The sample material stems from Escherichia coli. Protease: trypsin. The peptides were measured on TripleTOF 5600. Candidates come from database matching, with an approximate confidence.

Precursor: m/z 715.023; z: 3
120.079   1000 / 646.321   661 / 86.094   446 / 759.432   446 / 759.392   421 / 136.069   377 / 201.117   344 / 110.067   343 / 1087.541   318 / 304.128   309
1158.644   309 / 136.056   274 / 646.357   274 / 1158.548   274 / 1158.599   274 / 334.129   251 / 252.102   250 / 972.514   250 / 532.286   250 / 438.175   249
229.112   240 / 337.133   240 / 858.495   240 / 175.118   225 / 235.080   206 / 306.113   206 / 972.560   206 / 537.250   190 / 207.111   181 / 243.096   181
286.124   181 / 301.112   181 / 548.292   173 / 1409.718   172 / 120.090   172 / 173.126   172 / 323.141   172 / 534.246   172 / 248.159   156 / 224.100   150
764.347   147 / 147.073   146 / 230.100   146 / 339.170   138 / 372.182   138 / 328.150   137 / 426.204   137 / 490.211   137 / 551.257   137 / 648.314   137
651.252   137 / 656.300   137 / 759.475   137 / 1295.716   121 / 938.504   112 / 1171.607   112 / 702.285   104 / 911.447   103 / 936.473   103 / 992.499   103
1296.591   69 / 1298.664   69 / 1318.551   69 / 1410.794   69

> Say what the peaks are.
y1	175.118
y4	532.286
y5	646.321
y6	759.392
y7	858.495
y8	972.514
y9	1087.541
y10	1158.599
y11++	648.314
y16++	911.447
b3-H2O	304.128
a2	147.073
ADN internal	301.112
imm(L/I)	86.094
imm(F)	120.079

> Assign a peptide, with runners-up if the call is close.
SSFADILNHADNVINQQTR
Confidence: 0.99

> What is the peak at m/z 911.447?
m/z 911.447: y16++, the last 16 residues (ADILNHADNVINQQTR), charge 2+.

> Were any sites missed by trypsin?
No.

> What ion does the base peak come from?
The annotation at m/z 120.079 is imm(F), which stands for the immonium ion of phenylalanine.